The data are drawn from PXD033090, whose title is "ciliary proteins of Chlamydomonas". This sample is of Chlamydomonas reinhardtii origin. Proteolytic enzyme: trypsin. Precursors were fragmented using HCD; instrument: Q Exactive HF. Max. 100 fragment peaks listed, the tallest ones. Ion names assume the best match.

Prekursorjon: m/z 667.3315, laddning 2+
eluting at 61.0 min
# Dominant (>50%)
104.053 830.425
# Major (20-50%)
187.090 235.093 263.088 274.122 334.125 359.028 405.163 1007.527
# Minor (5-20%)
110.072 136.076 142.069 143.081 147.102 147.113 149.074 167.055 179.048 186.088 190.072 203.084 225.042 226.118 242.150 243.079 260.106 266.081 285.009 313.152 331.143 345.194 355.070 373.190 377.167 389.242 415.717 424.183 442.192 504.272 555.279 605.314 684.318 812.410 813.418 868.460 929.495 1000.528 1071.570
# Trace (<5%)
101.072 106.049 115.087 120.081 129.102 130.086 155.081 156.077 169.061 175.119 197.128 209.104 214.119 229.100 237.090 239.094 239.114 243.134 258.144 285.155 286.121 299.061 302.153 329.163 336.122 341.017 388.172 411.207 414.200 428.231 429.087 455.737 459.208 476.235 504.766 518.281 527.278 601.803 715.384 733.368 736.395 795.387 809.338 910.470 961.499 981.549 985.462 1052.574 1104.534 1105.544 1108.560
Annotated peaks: Imm-Q (101.072) | Imm-M (104.053) | int AA-CO (115.087) | y1-H2O (129.102) | y1-NH3 (130.086) | int AA (143.081) | y1 (147.113) | int VP (197.128) | int MA (203.084) | int PQ (226.118) | a2 (235.093) | int AAV (242.150) | int EL (243.134) | y2-H2O (258.144) | b2 (263.088) | int MAA (274.122) | int PQS (313.152) | b3 (334.125) | int MAAV (373.190) | a4 (377.167) | y3 (389.242) | b4 (405.163) | y7 2+ (415.717) | int PQSE (442.192) | int SELE (459.208) | y4 (518.281) | y10-H2O 2+ (527.278) | int PQSEL (555.279) | y11 2+ (601.803) | y5 (605.314) | int PQSELE (684.318) | y6 (733.368) | y7-H2O (812.410) | y7 (830.425) | y8 (929.495) | y9 (1000.528) | y10 (1071.570)
Hits:
  MMAAVPQSELEK | 99%
Modifications: none; Elemental formula: C56H96N14O19S2; Precursor error: +5.0 ppm; Measured neutral mass: 1332.648 Da